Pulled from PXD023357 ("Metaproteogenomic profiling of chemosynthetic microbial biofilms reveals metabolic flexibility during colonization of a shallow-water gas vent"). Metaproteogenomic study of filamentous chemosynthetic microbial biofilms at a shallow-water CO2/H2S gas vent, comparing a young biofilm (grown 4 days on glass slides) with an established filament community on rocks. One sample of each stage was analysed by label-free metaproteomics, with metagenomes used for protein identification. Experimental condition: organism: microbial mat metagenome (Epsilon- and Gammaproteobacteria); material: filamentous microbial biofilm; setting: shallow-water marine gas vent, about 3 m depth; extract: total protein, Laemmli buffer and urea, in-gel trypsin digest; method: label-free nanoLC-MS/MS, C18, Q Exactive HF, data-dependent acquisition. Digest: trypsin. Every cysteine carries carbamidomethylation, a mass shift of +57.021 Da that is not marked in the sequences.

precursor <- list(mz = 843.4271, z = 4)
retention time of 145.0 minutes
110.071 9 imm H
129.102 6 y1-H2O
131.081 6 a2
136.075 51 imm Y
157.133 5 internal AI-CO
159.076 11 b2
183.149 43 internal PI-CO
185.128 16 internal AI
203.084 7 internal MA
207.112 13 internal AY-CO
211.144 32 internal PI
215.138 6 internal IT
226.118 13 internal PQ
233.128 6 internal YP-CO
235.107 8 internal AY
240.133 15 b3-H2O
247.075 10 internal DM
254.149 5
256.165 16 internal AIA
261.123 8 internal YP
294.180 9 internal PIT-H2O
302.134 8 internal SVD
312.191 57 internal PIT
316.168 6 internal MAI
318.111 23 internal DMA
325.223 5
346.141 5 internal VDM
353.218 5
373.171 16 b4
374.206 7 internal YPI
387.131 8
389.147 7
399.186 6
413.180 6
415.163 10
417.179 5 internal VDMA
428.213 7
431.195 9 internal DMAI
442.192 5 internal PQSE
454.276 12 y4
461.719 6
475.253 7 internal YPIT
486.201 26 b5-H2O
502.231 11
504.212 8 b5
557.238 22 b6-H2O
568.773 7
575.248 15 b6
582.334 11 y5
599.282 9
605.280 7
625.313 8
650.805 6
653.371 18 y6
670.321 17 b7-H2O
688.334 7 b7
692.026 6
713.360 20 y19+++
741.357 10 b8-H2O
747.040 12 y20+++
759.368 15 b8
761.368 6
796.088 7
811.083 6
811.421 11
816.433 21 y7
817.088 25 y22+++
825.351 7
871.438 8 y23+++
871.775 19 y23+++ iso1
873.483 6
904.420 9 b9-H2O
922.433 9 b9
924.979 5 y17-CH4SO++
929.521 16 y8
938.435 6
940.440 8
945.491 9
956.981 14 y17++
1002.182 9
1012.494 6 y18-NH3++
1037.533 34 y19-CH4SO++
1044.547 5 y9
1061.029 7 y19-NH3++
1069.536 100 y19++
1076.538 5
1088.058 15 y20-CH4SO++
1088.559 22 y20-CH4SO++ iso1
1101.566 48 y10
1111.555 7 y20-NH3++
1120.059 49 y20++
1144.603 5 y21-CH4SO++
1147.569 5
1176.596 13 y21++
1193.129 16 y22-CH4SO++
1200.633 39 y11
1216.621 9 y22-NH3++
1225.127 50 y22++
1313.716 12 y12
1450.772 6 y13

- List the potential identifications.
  {"ASVDMAIAYPITPQSEVM(ox)HLVGDIYAQGHIK": "firm"}

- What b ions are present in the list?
  b2, b4, b5, b6, b7, b8 and b9.

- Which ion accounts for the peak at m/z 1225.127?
  The ion observed at m/z 1225.127 is y22++. It represents the last 22 residues (PITPQSEVMHLVGDIYAQGHIK), charge 2+.

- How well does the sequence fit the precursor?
  Using the theoretical m/z of 843.4257, one obtains an error of +1.6 ppm.

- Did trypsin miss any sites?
  None.